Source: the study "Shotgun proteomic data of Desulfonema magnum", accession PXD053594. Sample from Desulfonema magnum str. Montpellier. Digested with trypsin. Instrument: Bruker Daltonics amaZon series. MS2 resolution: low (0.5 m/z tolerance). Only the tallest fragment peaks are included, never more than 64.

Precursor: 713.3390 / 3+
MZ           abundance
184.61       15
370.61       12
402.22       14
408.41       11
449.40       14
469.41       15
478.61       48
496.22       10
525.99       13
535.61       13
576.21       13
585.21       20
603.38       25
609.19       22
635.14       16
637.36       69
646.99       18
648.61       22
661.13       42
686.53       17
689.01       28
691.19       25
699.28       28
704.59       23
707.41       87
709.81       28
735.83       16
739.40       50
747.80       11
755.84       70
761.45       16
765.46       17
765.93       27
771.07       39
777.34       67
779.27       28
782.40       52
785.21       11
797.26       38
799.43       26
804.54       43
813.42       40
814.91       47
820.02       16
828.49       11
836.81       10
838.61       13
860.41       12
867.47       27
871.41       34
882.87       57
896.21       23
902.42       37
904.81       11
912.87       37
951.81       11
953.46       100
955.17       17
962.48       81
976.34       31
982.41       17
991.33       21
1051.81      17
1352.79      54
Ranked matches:
  TIVSLNPIMVDGTGMC(+57.02)GGC(+57.02)R - 99%
Modified residues: carbamidomethylation on C16 and carbamidomethylation on C19 | Chemical formula: C86H148N26O29S4 | Precursor error: +7.6 ppm | Backbone bonds with an ion: 12 of 19 | Species: Desulfonema magnum | Precursor neutral mass: 2136.995 Da | Order not fixed by the main ion series: T1-I2, S4-N6, P7-I8, G12-T13, C16-G18
Peak identities: 609.19 y5; 370.61 y6²⁺ +M; 797.26 y7 +G; 955.17 y9 +GT; 535.61 y10²⁺ +D; 585.21 y11²⁺ +V; 755.84 y14²⁺ +PIM; 912.87 y17²⁺ +SLN; 962.48 y18²⁺ +V; 838.61 b8; 765.46 b15²⁺; 902.42 b18²⁺ +C(+57.02)GG; 982.41 b19²⁺ +C(+57.02); 779.27 y7-H2O; 860.41 y16-H2O²⁺; 496.22 b5-H2O; 525.99 b10-H2O²⁺